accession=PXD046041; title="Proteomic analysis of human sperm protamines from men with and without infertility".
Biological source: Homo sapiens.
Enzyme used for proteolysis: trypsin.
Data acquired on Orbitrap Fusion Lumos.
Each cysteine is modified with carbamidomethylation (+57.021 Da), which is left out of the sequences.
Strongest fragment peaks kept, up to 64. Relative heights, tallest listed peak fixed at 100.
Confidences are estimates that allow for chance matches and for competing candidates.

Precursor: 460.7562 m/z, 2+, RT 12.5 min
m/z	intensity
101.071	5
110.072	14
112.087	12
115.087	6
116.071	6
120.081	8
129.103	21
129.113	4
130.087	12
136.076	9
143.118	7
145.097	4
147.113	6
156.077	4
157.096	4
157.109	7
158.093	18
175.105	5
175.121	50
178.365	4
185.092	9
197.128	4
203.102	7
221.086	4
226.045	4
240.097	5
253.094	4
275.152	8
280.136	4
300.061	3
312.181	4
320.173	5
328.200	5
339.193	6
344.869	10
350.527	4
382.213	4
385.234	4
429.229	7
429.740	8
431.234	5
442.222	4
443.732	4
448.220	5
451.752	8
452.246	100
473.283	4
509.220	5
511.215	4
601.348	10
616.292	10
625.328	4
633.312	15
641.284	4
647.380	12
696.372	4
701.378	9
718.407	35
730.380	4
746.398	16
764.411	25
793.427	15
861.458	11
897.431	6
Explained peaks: immonium Q = 101.071 | immonium R-NH3 = 112.087 | a1 = 129.113 | immonium Y = 136.076 | y1-H2O = 157.109 | y1-NH3 = 158.093 | y1 = 175.121 | b4-NH3²⁺ = 280.136 | b2 = 320.173 | y3-NH3 = 328.200 | parent-H2O²⁺ = 451.752 | parent-NH3²⁺ = 452.246 | y4 = 473.283 | y5 = 601.348 | b5-NH3 = 616.292 | b5 = 633.312 | a6 = 718.407 | b6 = 746.398 | y6 = 764.411
Candidate sequences:
  RYQQGLR | 98%
Mods: none; Molecular formula: C39H65N15O11; Mass error: -1.0 ppm; Matched intensity: 54%; Bonds covered: 5 of 6; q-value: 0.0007; Taxon: Homo sapiens; Residues the ladder does not order: Q4-G5